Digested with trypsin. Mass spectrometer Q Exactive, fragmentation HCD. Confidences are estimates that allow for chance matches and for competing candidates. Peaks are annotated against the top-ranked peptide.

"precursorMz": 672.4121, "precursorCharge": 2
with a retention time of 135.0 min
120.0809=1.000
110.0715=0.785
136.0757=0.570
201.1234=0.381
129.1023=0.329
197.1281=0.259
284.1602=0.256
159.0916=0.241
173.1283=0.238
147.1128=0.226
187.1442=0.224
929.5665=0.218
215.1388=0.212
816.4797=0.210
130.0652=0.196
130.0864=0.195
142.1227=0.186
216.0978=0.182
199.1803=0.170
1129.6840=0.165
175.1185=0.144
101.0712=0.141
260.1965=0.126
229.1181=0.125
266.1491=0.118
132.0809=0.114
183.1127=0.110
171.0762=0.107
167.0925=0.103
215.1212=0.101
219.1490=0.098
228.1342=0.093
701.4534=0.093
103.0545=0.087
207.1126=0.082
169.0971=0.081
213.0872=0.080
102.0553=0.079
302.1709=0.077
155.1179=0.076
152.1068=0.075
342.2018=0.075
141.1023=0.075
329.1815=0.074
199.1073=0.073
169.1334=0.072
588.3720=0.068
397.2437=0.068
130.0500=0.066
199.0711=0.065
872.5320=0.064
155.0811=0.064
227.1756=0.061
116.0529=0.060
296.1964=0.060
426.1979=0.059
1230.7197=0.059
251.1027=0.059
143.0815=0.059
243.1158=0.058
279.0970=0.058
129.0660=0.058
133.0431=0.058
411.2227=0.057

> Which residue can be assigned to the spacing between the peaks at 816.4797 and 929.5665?
That is a gap of 113.0868, so it matches leucine or isoleucine (L/I) (residue mass 113.0841).

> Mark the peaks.
Q immonium = 101.0712, y_1-H2O = 129.1023, y_1-NH3 = 130.0864, y_1 = 147.1128, a_2 = 187.1442, b_2-H2O = 197.1281, b_2 = 215.1388, y_2 = 260.1965, b_3-H2O = 284.1602, b_3 = 302.1709, internal-LSQ = 329.1815, internal-LID = 342.2018, b_4-H2O = 397.2437, y_5 = 588.3720, y_6 = 701.4534, y_7 = 816.4797, y_8 = 929.5665, y_10 = 1129.6840, y_11 = 1230.7197

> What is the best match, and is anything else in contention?
ITSLIDLSQLLK
Estimated confidence: 99%
Not ruled out: none found

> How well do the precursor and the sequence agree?
theoretical_mz=672.4109; error=+1.8 ppm.

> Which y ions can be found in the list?
y1, y2, y5, y6, y7, y8, y10 and y11.

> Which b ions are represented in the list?
b2 and b3.

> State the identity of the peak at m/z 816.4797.
The signal at m/z 816.4797 is annotated y_7: the last 7 residues (DLSQLLK), charge 1+.